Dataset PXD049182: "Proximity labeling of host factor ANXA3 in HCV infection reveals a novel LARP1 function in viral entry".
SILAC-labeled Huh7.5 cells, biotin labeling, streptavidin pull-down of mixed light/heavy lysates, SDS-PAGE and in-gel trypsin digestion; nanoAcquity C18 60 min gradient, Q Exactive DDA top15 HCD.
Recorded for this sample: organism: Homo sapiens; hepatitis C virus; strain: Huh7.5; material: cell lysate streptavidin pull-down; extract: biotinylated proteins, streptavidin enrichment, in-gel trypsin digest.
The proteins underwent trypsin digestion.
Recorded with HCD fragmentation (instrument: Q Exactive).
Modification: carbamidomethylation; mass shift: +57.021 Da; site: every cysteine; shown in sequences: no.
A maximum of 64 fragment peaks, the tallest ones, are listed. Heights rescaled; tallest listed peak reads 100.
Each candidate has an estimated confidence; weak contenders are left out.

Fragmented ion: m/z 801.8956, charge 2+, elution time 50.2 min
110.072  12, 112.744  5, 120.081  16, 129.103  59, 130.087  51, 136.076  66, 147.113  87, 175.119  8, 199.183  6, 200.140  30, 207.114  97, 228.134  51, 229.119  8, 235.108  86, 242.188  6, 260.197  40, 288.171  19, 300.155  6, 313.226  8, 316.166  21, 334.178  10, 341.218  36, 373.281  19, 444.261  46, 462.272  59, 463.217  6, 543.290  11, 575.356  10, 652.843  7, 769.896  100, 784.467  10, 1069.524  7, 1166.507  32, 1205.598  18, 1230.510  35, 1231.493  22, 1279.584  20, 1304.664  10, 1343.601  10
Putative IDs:
* AYVEANQM[Oxidation]LGDLIK + a sodium ion in place of a proton (+21.982 Da) (site open) [90%]
From protein: Pyruvate carboxylase, mitochondrial (PC, P11498)
Explained peaks: 769.896 [precursor-64^2+], 207.114 [a2], 147.113 [y1], 235.108 [b2], 136.076 [Imm-Y], 129.103 [y1-18], 130.087 [y1-17], 260.197 [y2], 1230.510 [b11], 1166.507 [b11-64], 316.166 [b3-18], 373.281 [y3], 334.178 [b3], 1343.601 [b12], 229.119 [int. VE], 463.217 [b4], 300.155 [int. VEA], 242.188 [y2-18]